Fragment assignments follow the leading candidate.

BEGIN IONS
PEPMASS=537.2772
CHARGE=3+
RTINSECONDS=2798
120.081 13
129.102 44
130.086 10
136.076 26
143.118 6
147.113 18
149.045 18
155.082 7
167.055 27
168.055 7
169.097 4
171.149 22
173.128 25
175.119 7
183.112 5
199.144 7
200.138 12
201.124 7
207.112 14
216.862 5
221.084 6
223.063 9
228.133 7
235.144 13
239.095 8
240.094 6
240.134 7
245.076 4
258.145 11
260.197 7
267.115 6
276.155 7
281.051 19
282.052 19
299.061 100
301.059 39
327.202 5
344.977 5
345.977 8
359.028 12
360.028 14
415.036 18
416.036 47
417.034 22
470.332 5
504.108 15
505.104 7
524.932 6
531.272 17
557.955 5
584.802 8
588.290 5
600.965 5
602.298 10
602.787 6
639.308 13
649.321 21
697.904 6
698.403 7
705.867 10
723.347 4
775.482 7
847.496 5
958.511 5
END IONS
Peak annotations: 147.113 y1 +K, 276.155 y2 +E, 584.802 y9++, 649.321 y10++ +E, 705.867 y11++ +I, 129.102 y1-H2O, 130.086 y1-NH3, 258.145 y2-H2O, 602.298 b10-H2O++, 602.787 b10-NH3++, 723.347 b12-H2O++, 531.272 precursor-H2O+++
Sequence: QAIEDELREHIEK - good
Modified residues: none; Error: -0.6 ppm; Cleavages seen: 5 of 12; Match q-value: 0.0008; Organism: Mus musculus; Precursor neutral mass: 1608.810 Da

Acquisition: Organism(s): Mus musculus. Recorded for this sample: strain: NRAS-mutated mouse melanoma cells; material: cultured melanoma cells; medium: HAM F-12 with 10% fetal bovine serum; extract: anti-ARAF immunoprecipitation, on-bead tryptic digest. The digestion used trypsin. The fragmentation method was HCD, and the measurements were made on Q Exactive HF-X.